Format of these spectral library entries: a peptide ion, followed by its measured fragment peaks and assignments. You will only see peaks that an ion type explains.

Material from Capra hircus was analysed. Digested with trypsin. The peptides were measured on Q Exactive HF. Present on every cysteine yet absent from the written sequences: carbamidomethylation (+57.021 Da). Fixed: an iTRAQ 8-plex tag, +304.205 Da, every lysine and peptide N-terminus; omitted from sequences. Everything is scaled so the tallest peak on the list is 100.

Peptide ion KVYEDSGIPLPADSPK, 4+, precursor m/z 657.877
pk 136.076 5 <immonium Y> / pk 169.097 14 <int PA> / pk 183.149 15 <int IP-CO> / pk 211.144 6 <int IP> / pk 274.687 17 <y2++> / pk 284.124 19 <int PAD> / pk 305.208 10 <tag ion> / pk 369.256 17 <b1++> /
pk 418.791 16 <b2++> / pk 451.315 24 <y1> / pk 459.761 11 <y6++> / pk 500.321 12 <b3++> / pk 548.367 35 <y2> / pk 564.842 14 <b4++> / pk 622.356 31 <b5++> / pk 635.399 12 <y3> /
pk 665.872 19 <b6++> / pk 685.378 26 <b7-H2O++> / pk 694.383 100 <b7++> / pk 750.428 12 <y4> / pk 750.925 21 <b8++> / pk 821.460 7 <y5> / pk 918.516 11 <y6> / pk 1387.759 7 <b7>
Conf.: high, 99%

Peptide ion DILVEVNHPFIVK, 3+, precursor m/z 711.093
pk 102.055 5 <immonium E> / pk 110.071 100 <immonium H> / pk 217.134 19 <int PF-CO> / pk 224.115 4 <int NH-CO> / pk 229.118 6 <int VE> / pk 235.120 4 <int HP> / pk 245.129 25 <int PF> / pk 252.109 4 <int NH> /
pk 305.209 6 <tag ion> / pk 342.200 6 <int LVE> / pk 358.213 8 <int PFI> / pk 420.236 45 <b1> / pk 451.314 28 <y1> / pk 505.325 4 <a2> / pk 533.321 28 <b2> / pk 550.383 24 <y2> /
pk 612.848 5 <b8++> / pk 618.408 4 <a3> / pk 646.405 40 <b3> / pk 663.466 10 <y3> / pk 717.478 4 <a4> / pk 745.472 21 <b4> / pk 810.540 6 <y4> / pk 846.519 4 <a5> /
pk 874.515 37 <b5> / pk 907.589 18 <y5> / pk 973.589 13 <b6> / pk 1087.626 17 <b7>
Conf.: high, 99%

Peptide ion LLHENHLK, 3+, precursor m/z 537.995
pk 110.071 100 <immonium H> / pk 251.150 5 <int LH> / pk 334.722 9 <b3++> / pk 399.246 7 <b4++> / pk 418.292 40 <b1> / pk 451.314 31 <y1> / pk 456.265 6 <b5++> / pk 503.385 6 <a2> /
pk 531.377 30 <b2> / pk 564.399 13 <y2> / pk 668.437 6 <b3> / pk 797.479 5 <b4> / pk 911.518 8 <b5>
Conf.: high, 99%

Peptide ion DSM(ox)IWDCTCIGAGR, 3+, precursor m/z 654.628
pk 133.043 20 <immonium C(cam)> / pk 158.093 11 <y1-NH3> / pk 159.091 100 <immonium W> / pk 175.119 19 <y1> / pk 232.141 12 <y2> / pk 343.172 10 <y4-NH3> / pk 360.199 43 <y4> / pk 420.235 40 <b1> /
pk 473.282 19 <y5> / pk 489.256 30 <b2-H2O> / pk 507.268 43 <b2> / pk 590.305 28 <b3-CH4SO> / pk 633.315 21 <y6> / pk 636.294 13 <b3-H2O> / pk 703.388 11 <b4-CH4SO> / pk 734.366 22 <y7> /
pk 767.387 26 <b4> / pk 894.392 31 <y8> / pk 1009.418 35 <y9> / pk 1195.485 15 <y10>
Conf.: high, 99%

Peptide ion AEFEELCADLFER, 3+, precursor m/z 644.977
pk 102.055 78 <immonium E> / pk 133.043 47 <immonium C(cam)> / pk 175.120 48 <y1> / pk 259.093 16 <int EE> / pk 277.119 19 <int EF> / pk 305.210 14 <tag ion> / pk 347.103 21 <int CAD> / pk 376.246 70 <b1> /
pk 451.230 24 <y3> / pk 505.287 99 <b2> / pk 564.313 53 <y4> / pk 652.358 36 <b3> / pk 679.338 36 <y5> / pk 750.374 37 <y6> / pk 753.406 16 <a4> / pk 781.401 55 <b4> /
pk 910.423 100 <y7> / pk 1023.498 19 <y8>
Conf.: high, 99%